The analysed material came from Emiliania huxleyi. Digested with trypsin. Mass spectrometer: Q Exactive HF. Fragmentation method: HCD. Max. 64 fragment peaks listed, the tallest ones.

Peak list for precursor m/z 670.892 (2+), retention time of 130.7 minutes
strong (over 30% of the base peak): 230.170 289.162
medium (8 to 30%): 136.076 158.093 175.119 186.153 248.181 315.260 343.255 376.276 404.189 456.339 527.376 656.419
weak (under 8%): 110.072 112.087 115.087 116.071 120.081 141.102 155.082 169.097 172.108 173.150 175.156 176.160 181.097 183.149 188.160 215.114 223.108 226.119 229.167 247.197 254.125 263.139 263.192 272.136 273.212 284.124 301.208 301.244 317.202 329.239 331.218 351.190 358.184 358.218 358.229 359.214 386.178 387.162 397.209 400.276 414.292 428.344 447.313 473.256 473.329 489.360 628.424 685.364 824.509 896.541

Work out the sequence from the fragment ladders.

The precursor at m/z 670.892, charge 2+, has a neutral mass of 1339.769 Da.

y series (read from the C-terminus; start 19.018, water plus a proton):
y1 175.119: +156.101 = R
y ion 289.162: +114.043 = possibly N, or G + G
y ion 404.189: +115.027 = possibly D
y ion 685.364: +281.175 = a gap of unknown composition
Step from the last y ion to MH+: 655.41 = a gap of unknown composition

b-ion ladder, read starting at the N-terminus, from a single proton (1.007):
b1 343.255: +342.248 = L/I with the terminal +229.16
b2 456.339: +113.084 = L/I
b3 527.376: +71.037 = A
b4 656.419: +129.043 = E
b6 824.509: +168.090 = possibly A + P

Between the cleavages of b 824.509 and y 404.189, by the precursor mass: 113.09 = L/I

Sequence with mass gaps: (tmt)-LLAE<gap 168.090>L<gap 115.027><gap 114.043>R. Read L as L or I.

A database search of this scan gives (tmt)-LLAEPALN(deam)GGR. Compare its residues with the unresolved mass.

PA accounts for the 168.090 gap (calc. 168.090).
N(deam) accounts for the 115.027 gap (calc. 115.027).
GG accounts for the 114.043 gap (calc. 114.043).
Whole peptide: calculated 1339.766 Da, measured 1339.769.

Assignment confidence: 99%
What each peak is:
175.119,y1
289.162,y3
404.189,y4
685.364,y7
343.255,b1
456.339,b2
527.376,b3
656.419,b4
824.509,b6
158.093,y1-NH3
215.114,y2-NH3
272.136,y3-NH3
386.178,y4-H2O
387.162,y4-NH3
315.260,a1
428.344,a2
628.424,a4
141.102,PA-CO internal
169.097,PA internal
397.209,PALN(deam) internal
112.087,R-NH3 immonium
230.170,intact tag